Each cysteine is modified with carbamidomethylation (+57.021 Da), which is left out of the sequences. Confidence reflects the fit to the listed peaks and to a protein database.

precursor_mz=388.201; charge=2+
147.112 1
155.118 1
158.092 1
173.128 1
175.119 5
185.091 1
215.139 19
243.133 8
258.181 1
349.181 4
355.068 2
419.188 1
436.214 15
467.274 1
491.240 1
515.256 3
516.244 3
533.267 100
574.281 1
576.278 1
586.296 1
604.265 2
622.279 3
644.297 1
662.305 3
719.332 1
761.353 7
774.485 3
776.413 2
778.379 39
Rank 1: IEPSSSR
Match probability: 99%
Calculated mass: 774.3872 Da | Matched intensity: 70% | Cleavages seen: 5 of 6 | From protein: Basement membrane-specific heparan sulfate proteoglycan core protein (HSPG2, P98160) | Residues: 2831-2837 | Organism: Homo sapiens | Precursor neutral mass: 774.387 Da | Residues the ladder does not order: none
Annotated peaks: [(533.27, "y5"), (215.14, "a2"), (436.21, "y4"), (243.13, "b2"), (175.12, "y1"), (349.18, "y3"), (516.24, "y5-NH3"), (515.26, "y5-H2O"), (662.31, "y6"), (419.19, "y4-NH3"), (185.09, "internal-PS"), (158.09, "y1-NH3"), (644.30, "y6-H2O")]

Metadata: The sample was prepared from Homo sapiens. The sample: material: kidney glomeruli (laser-microdissected, FFPE biopsy); clinical group: membranous nephropathy. The peptides result from digestion with trypsin. Data acquired on Q Exactive.